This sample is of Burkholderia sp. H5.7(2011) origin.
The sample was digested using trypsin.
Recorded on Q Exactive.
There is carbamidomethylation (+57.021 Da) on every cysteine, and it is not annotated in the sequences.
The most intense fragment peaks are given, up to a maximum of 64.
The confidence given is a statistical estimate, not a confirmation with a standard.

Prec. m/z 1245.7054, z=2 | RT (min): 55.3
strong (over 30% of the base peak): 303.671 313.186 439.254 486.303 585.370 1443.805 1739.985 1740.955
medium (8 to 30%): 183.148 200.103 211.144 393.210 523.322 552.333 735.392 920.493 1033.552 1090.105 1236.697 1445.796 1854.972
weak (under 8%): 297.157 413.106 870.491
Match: QALPLLDPAQPTLVLYGDVPLTR (prob. 90%)
Elemental formula: C115H188N28O33; Precursor error: +2.8 ppm; Backbone bonds with an ion: 10 of 22; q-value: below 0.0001; Precursor neutral mass: 2489.396 Da; Order taken from the database: Q1-A2, P4-L5, P8-Q10, P11-V14, Y16-D18, P20-R23
Fragment ions: internal LP-CO 183.148, b2 200.103, internal LP 211.144, internal PAQ 297.157, b3 313.186, b4-NH3 393.210, internal PLLD 439.254, y4 486.303, b5 523.322, y5 585.370, y16++ 870.491, y8 920.493, y9 1033.552, p-H2O++ 1236.697, y13 1443.805, y16 1739.985, y17 1854.972